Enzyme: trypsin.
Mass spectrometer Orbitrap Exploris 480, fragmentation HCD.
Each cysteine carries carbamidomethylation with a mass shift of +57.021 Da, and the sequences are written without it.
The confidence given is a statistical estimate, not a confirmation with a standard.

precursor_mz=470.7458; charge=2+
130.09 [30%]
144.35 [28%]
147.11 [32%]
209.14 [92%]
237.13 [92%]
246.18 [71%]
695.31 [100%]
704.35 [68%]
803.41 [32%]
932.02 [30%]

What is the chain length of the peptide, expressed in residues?
8 amino acid residues.

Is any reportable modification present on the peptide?
No, none.

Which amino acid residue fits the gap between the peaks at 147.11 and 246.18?
Measured gap 99.07 versus residue mass 99.07: a match to valine (V).

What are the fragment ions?
147.11: y1
246.18: y2
704.35: y6
803.41: y7
237.13: b2
695.31: b6
130.09: y1-NH3
209.14: a2

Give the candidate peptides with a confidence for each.
HVTNQDVK, confident, 98%

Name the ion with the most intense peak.
m/z: 695.31 | Ion: b6 | Description: the first 6 residues (HVTNQD), charge 1+

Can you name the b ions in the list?
b2 and b6.